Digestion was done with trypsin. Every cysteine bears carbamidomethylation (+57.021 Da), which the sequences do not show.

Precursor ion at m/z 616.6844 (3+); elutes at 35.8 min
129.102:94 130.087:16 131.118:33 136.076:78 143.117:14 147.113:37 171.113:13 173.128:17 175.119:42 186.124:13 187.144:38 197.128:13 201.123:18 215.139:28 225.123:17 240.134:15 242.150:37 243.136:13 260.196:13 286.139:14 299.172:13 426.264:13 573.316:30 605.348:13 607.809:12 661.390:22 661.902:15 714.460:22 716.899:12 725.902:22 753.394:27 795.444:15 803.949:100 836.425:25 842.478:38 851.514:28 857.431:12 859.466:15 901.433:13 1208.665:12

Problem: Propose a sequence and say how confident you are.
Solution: LQGVEINDKHVEVIVR
Estimated confidence: confident, 99%
Runners-up: nothing close

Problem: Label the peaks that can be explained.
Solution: {"y14++": 803.95, "y1": 175.12, "b2": 242.15, "y7": 851.51, "y11++": 661.39, "y6": 714.46, "y12++": 725.90, "b2-NH3": 225.12, "y14-NH3++": 795.44, "y15-NH3++": 859.47, "internal GVE": 286.14, "b3": 299.17, "y7++": 426.26, "y12-H2O++": 716.90, "y10": 1208.67}

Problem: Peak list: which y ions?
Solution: y1, y6, y7, y10, y11, y12 and y14.

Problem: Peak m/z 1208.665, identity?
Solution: The signal at m/z 1208.665 is annotated y10: the last 10 residues (NDKHVEVIVR), charge 1+.

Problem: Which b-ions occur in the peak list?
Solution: b2 and b3.

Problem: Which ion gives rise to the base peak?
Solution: The identity of the m/z 803.949 peak is y14++: the last 14 residues (GVEINDKHVEVIVR), charge 2+.